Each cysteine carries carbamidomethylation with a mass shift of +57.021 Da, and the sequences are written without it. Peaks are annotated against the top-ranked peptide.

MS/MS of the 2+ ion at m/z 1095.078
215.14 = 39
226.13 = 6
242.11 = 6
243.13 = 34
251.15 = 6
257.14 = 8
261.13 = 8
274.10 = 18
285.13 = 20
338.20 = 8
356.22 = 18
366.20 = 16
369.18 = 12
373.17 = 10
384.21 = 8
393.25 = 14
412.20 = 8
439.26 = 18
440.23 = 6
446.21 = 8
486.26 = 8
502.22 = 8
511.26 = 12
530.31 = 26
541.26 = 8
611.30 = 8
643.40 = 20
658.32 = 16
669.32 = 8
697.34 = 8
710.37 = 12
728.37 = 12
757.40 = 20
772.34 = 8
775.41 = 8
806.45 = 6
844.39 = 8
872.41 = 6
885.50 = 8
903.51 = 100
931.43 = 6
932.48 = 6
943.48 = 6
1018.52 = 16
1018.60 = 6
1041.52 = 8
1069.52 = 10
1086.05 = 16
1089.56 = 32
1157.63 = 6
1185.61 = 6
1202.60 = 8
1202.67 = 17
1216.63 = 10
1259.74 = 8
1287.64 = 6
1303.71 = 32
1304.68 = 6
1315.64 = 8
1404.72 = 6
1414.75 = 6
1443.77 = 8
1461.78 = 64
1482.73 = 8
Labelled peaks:
- y3 +FVK, 393.25
- y4 +H, 530.31
- y5 +L, 643.40
- y6 +Y, 806.45
- y7 +P, 903.51
- y8 +D, 1018.52
- y9 +A, 1089.56
- y10 +I, 1202.67
- y11 +T, 1303.71
- y13 +GT, 1461.78
- b2 +EI, 243.13
- b3 +L, 356.22
- b7, 728.37
- y10-NH3, 1185.61
- y13-H2O, 1443.77
- b4-H2O, 439.26
- b6-H2O, 611.30
- b7-H2O, 710.37
- a2, 215.14
- prec-H2O 2+, 1086.05
- internal LH, 251.15
- internal HF-CO, 257.14
- internal TGD, 274.10
- internal HF, 285.13
- internal TGDV, 373.17
- internal PYLH, 511.26
- internal PYLHFV, 757.40
Candidate sequences:
1. EILTGDVGTTIADPYLHFVK 99%
Formula: C101H157N23O31; Calculated monoisotopic mass: 2188.1416 Da; Share of listed intensity explained: 67%; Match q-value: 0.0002; Residues the ladder does not order: E1-I2, T4-V7, G8-T9, F18-K20

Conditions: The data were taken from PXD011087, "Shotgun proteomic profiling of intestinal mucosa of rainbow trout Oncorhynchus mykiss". Sample organism: Oncorhynchus mykiss. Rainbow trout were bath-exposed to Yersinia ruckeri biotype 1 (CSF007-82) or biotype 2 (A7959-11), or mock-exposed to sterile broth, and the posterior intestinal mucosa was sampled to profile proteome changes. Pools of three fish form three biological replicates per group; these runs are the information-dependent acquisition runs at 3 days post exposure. Conditions of this sample: material: posterior intestinal mucosa; treatment: Yersinia ruckeri biotype 2 (A7959-11) bath exposure; time: 3 days post exposure; extract: FASP tryptic digest. Proteolytic enzyme: trypsin. The measurements were made on TripleTOF 5600.